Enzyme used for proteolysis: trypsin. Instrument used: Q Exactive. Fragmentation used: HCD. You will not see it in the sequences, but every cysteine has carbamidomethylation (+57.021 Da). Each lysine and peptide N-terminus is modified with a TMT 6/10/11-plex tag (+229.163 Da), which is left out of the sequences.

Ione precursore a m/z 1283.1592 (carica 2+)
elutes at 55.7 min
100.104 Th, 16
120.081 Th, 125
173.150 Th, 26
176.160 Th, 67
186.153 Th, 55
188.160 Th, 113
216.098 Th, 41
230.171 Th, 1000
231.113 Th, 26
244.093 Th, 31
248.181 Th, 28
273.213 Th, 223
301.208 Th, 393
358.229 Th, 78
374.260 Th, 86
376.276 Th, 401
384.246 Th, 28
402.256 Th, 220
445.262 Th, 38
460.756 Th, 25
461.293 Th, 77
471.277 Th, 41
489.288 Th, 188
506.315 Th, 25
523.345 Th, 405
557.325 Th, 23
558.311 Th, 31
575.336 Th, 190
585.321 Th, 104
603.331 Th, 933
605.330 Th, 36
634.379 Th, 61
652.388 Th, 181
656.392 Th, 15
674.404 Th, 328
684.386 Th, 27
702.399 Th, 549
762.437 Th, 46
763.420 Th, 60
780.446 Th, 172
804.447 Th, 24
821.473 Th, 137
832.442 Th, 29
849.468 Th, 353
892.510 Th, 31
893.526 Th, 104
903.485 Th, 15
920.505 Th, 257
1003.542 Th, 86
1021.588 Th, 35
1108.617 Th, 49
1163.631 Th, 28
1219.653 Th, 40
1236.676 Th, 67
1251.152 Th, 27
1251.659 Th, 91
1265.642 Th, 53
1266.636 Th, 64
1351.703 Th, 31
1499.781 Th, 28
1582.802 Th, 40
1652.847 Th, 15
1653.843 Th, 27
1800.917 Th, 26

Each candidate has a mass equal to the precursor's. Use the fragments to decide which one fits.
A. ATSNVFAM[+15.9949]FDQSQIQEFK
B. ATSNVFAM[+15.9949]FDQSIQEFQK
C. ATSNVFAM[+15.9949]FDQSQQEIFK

It's A: ATSNVFAM[+15.9949]FDQSQIQEFK.

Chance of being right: 99%
Identified fragments:
  230.171 cleaved tag
  603.331 b4
  702.399 b5
  523.345 y2
  376.276 y1
  301.208 b1
  849.468 b6
  674.404 a5
  920.505 b7
  273.213 a1
  402.256 b2
  575.336 a4
  489.288 b3
  652.388 y3
  780.446 y4
  821.473 a6
  120.081 immonium F
  585.321 b4-H2O
  893.526 y5
  374.260 a2
  1003.542 b8-CH4SO
  461.293 a3
  1236.676 y8
  1266.636 b10-CH4SO M+1
  634.379 y3-H2O
  763.420 y4-NH3
  1265.642 b10-CH4SO
  1108.617 y7
  762.437 y4-H2O
  471.277 b3-H2O
  216.098 internal QS
  1219.653 y8-NH3
  1021.588 y6
  244.093 internal DQ
  1351.703 y9
  892.510 a7
  832.442 b6-NH3
  384.246 b2-H2O
  1251.152 p-CH4SO++
  684.386 b5-H2O
  1653.843 y12-CH4SO M+1
  506.315 y2-NH3
  903.485 b7-NH3
  1652.847 y12-CH4SO